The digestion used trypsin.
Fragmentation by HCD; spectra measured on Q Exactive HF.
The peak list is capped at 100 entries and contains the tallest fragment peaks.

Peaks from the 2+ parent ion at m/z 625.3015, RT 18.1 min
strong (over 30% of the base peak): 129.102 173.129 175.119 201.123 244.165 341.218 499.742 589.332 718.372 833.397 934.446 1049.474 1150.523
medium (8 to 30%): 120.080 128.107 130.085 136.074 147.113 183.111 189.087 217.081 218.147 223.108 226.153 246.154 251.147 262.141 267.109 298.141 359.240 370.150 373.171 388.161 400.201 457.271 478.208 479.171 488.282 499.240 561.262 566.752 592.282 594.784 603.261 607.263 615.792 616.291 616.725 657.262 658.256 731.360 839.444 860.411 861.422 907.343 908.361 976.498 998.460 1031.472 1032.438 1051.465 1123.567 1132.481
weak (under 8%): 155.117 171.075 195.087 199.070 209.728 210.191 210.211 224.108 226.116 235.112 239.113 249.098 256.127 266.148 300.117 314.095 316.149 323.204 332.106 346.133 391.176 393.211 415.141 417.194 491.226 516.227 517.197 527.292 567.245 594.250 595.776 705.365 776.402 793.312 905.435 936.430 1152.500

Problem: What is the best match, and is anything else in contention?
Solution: VTDTDETELAR
Probability: 99%

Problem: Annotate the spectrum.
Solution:
1049.474: y9
173.129: a2
934.446: y8
833.397: y7
718.372: y6
201.123: b2
589.332: y5
1150.523: y10
175.119: y1
616.291: parent-18^2
359.240: y3
488.282: y4
298.141: b3-18
1031.472: y9-18
1032.438: y9-17
183.111: b2-18
566.752: y10-18^2
246.154: y2
567.245: y10-17^2
332.106: int. DTD
417.194: b4
314.095: int. DTD-18
316.149: b3